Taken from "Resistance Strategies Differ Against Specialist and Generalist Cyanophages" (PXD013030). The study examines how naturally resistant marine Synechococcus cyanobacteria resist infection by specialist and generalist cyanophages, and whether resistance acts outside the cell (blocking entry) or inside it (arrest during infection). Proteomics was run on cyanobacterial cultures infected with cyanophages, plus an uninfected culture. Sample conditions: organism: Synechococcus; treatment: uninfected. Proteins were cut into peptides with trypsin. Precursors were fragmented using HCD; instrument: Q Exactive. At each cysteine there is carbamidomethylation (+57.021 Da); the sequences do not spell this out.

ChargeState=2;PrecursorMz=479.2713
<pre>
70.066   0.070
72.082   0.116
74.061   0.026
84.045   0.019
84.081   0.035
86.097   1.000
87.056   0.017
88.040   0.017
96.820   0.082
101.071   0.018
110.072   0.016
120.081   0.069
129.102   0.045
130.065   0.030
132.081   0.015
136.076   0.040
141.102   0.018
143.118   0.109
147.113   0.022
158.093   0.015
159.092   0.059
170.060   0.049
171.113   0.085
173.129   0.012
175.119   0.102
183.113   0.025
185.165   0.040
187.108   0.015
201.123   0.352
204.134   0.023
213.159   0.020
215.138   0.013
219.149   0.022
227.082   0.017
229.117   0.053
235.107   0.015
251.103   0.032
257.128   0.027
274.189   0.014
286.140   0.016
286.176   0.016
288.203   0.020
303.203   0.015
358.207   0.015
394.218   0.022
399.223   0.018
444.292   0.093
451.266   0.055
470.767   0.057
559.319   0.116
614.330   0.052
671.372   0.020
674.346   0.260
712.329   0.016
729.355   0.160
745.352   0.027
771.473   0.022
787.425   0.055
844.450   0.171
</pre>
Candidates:
  LGIDDGLVR, probability 0.99
Elemental formula: C41H72N12O14; Monoisotopic mass: 956.5291 Da; Order taken from the database: G6-L7
Labelled peaks: 72.082 [imm(V)], 86.097 [imm(L/I)], 88.040 [imm(D)], 143.118 [a2], 158.093 [y1-NH3], 171.113 [b2], 175.119 [y1], 185.165 [LV-CO internal], 201.123 [ID-CO internal], 213.159 [LV internal], 229.117 [ID internal], 274.189 [y2], 286.140 [GID internal], 394.218 [y7²⁺], 399.223 [b4], 444.292 [y4], 559.319 [y5], 674.346 [y6], 787.425 [y7], 844.450 [y8]